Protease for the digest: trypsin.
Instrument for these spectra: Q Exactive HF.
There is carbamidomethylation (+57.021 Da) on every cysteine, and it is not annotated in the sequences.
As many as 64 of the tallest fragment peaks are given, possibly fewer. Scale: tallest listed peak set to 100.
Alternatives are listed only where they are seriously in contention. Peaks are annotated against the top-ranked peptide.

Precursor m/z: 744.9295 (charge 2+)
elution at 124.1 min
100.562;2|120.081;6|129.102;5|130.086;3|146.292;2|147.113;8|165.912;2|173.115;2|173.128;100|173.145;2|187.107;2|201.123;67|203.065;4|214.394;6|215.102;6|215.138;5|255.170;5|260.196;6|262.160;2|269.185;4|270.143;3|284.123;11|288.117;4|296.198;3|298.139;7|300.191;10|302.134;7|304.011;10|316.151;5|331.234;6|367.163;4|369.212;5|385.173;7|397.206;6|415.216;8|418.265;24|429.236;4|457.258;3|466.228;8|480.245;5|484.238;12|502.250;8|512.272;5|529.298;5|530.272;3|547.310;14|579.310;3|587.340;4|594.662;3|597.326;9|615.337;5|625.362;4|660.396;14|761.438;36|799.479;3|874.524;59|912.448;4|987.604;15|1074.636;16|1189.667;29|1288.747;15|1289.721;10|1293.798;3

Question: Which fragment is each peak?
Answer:
ion	m/z
y1-H2O	129.102
y1-NH3	130.086
y1	147.113
a2	173.128
int. VD-CO	187.107
b2	201.123
int. DS	203.065
int. VD	215.102
int. IT	215.138
y2	260.196
int. VDS-H2O	284.123
int. ESA	288.117
int. DSI-H2O	298.139
b3	300.191
int. VDS	302.134
int. DSI	316.151
y3	331.234
b4-H2O	397.206
b4	415.216
y4	418.265
int. DSII	429.236
b5-H2O	484.238
b5	502.250
y5-H2O	529.298
y5	547.310
a6	587.340
b6-H2O	597.326
b6	615.337
y6	660.396
y7	761.438
y8	874.524
y9	987.604
y10	1074.636
y11	1189.667
y12	1288.747

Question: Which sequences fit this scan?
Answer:
1) SLVDSIITLESALK - secure